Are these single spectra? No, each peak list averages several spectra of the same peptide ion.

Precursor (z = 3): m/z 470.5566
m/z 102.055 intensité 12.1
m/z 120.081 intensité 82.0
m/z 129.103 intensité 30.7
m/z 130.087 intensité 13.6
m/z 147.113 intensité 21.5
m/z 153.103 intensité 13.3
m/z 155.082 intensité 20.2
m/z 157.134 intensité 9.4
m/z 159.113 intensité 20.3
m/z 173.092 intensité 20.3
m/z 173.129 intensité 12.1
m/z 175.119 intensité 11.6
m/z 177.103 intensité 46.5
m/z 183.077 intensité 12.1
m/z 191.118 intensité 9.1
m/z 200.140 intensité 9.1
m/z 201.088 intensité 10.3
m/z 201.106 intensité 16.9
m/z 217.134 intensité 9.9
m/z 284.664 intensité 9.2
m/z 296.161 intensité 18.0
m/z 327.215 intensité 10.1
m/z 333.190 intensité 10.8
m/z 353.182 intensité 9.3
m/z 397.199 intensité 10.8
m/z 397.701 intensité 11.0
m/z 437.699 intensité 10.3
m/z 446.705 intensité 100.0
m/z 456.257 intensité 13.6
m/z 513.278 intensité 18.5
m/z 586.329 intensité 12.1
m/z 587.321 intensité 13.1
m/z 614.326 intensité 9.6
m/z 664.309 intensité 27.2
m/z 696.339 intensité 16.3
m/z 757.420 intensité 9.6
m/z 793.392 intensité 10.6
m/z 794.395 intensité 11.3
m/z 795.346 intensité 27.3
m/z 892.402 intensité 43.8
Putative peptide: EALGFPMC(cam)NKDK
Est. probability: 0.90
Explained intensity: 56% | Backbone bonds with an ion: 5 of 11
Annotated peaks: 102.055 (a1), 120.081 (imm. F), 129.103 (y1-H2O), 130.087 (y1-NH3), 147.113 (y1), 173.092 (a2), 183.077 (b2-H2O), 201.088 (b2), 296.161 (b3-H2O), 353.182 (b4-H2O), 437.699 (y7-H2O^2+), 446.705 (y7^2+), 664.309 (y5), 795.346 (y6), 892.402 (y7)

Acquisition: Biological source: Escherichia coli. The spectra were recorded with HCD fragmentation.